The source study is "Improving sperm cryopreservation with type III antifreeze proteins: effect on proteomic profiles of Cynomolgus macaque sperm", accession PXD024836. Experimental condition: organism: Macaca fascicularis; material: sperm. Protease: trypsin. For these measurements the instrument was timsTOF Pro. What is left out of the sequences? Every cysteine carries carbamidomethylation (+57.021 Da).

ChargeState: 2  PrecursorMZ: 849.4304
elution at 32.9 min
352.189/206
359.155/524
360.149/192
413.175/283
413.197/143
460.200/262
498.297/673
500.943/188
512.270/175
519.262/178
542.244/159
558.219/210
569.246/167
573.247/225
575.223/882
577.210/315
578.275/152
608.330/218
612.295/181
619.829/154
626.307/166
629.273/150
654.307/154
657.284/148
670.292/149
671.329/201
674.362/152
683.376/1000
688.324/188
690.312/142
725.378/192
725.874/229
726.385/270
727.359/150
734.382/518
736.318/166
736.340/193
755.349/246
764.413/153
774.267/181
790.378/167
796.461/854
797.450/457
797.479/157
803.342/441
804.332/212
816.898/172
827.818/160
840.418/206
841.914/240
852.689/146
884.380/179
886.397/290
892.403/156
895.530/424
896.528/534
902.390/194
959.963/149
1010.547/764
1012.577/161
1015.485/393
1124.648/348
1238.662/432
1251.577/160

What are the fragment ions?
- y4, 498.297
- y6 +GQ, 683.376
- y7 +L, 796.461
- y8 +V, 895.530
- y9 +D, 1010.547
- y11 +DI, 1238.662
- y11²⁺, 619.829
- y13²⁺ +QT, 734.382
- b3 +TEQ, 359.155
- b4 +T, 460.200
- b5 +D, 575.223
- b6 +I, 688.324
- b7 +D, 803.342
- b8 +V, 902.390
- b9 +L, 1015.485
- b13²⁺, 725.874
- y13-H2O²⁺, 725.378
- b6-H2O, 670.292
- b8-H2O, 884.380
- p-H2O²⁺, 840.418

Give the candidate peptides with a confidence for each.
{"TEQTDIDVLGQHLTK": 0.99}

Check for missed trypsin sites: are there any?
No.

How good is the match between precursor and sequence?
Theoretical m/z = 849.4389, thus error = -10.0 ppm.

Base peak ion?
The peak at m/z 683.376 is the ion y6, which here means the last 6 residues (GQHLTK), charge 1+.